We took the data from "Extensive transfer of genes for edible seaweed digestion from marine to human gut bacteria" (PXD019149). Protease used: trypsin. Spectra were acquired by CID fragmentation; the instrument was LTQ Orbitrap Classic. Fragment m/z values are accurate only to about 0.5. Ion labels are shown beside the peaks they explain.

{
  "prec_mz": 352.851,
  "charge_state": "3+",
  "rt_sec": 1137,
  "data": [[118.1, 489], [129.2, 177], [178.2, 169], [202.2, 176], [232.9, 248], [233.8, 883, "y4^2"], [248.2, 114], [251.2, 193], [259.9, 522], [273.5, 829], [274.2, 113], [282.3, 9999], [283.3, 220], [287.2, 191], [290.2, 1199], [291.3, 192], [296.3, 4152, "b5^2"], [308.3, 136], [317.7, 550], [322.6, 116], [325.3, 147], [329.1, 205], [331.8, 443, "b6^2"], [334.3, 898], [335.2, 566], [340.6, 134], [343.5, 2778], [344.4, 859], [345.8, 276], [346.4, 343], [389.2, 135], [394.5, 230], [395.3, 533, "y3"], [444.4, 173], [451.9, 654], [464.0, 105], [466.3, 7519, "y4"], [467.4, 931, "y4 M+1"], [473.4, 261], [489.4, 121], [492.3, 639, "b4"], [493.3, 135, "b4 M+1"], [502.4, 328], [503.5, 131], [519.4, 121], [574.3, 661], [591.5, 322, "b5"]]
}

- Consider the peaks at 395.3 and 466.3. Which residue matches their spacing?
  A difference of 71.0 is observed; it matches alanine (A), residue mass 71.0.

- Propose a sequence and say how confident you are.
  TKDFVAM[+15.9949]TK
Conf.: fairly confident
Also possible: none in contention

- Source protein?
  Large ribosomal subunit protein uL4 (rplD, Q8A477), residues 136 to 144.

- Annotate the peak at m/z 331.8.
  m/z 331.8 corresponds to b6^2, i.e. the first 6 residues (TKDFVA), charge 2+.

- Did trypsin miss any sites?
  The missed-cleavage count is 1, with no cut after K2.

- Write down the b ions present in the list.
  b4, b5 and b6.